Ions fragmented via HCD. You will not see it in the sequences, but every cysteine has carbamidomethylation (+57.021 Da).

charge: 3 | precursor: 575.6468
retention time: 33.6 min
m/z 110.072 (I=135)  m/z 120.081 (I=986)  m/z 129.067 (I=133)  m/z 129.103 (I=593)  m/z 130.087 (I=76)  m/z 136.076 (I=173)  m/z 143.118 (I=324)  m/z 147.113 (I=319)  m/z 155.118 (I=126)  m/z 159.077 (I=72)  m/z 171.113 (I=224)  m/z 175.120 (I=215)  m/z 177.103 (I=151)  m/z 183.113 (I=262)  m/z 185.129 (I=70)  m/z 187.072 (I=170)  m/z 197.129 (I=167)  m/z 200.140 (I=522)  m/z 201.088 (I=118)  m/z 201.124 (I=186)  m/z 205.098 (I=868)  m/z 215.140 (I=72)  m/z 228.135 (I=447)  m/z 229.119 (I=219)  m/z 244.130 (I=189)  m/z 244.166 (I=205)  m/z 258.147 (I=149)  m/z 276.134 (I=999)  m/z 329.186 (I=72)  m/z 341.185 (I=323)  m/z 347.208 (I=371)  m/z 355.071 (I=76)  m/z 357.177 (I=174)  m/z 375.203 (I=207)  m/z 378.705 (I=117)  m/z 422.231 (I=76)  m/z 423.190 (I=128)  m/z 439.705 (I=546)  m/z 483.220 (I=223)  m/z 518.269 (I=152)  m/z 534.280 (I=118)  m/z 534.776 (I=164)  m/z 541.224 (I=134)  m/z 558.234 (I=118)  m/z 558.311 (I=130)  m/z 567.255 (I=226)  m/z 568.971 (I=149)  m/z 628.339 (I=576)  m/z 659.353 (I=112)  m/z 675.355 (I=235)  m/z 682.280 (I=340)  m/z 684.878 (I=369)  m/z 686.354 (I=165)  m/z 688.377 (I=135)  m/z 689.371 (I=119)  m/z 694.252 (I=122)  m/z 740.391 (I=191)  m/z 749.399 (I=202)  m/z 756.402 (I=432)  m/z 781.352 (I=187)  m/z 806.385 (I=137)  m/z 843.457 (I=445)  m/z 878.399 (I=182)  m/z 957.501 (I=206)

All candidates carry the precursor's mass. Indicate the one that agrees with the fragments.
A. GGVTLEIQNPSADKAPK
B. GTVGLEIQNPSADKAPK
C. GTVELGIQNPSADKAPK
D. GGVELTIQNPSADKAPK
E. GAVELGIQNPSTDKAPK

Answer: E
Number of matched b and y ions: 3 for A, 4 for B, 4 for C, 3 for D and 11 for E.

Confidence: 0.99
Fragment ions: b2 129.07 | y1-H2O 129.10 | y1-NH3 130.09 | y1 147.11 | a3 200.14 | b3 228.14 | y2 244.17 | b4 357.18 | y8^2+ 422.23 | y10-H2O^2+ 534.28 | y10-NH3^2+ 534.78 | y12^2+ 628.34 | y13^2+ 684.88 | y14-H2O^2+ 740.39 | y14^2+ 749.40 | y8 843.46 | y9 957.50